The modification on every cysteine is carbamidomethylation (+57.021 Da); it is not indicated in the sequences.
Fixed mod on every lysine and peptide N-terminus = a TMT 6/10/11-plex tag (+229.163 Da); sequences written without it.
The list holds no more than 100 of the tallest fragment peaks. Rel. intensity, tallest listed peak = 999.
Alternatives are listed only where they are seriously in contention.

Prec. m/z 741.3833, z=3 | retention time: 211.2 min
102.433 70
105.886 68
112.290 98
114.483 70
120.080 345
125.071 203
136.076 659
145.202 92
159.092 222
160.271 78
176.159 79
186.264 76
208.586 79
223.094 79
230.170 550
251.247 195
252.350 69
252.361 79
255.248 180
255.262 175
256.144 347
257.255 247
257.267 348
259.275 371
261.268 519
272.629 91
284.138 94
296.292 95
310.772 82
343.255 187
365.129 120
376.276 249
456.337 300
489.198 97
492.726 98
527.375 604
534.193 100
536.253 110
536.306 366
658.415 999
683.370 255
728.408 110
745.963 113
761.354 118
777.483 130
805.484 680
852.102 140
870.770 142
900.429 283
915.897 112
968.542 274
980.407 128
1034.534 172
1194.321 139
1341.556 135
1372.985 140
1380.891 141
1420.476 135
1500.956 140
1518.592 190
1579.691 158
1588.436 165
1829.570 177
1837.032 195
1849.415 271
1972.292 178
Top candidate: ILAMFYAPWCGFCK 0.99
Modified residues: only the fixed ones | Molecular formula: C100[13C]8H158N20[15N]2O22S3 | Theoretical neutral mass: 2221.1292 Da | Mass error: -0.5 ppm | Share of listed intensity explained: 44% | Bond coverage: 10 of 13 | From protein: Protein disulfide isomerase family A, member 5 (MGAL_10B065086, A0A8B6DHP6) | Position in protein: 164-177 | Precursor neutral mass: 2221.128 Da | Order not fixed by the main ion series: A7-W9, C10-G11
Assignments: 120.080 imm(F) | 136.076 imm(Y) | 159.092 imm(W) | 230.170 cleaved tag | 343.255 b(1) | 365.129 CGF internal | 376.276 y(1) | 456.337 b(2) | 527.375 b(3) | 536.306 y(2) | 658.415 b(4) | 683.370 y(3) | 805.484 b(5) | 900.429 y(5) | 968.542 b(6)

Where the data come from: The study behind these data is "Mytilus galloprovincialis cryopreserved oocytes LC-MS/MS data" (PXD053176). Sampled organism(s): Mytilus galloprovincialis. The digesting enzyme was trypsin. Acquisition was done on LTQ Orbitrap Elite.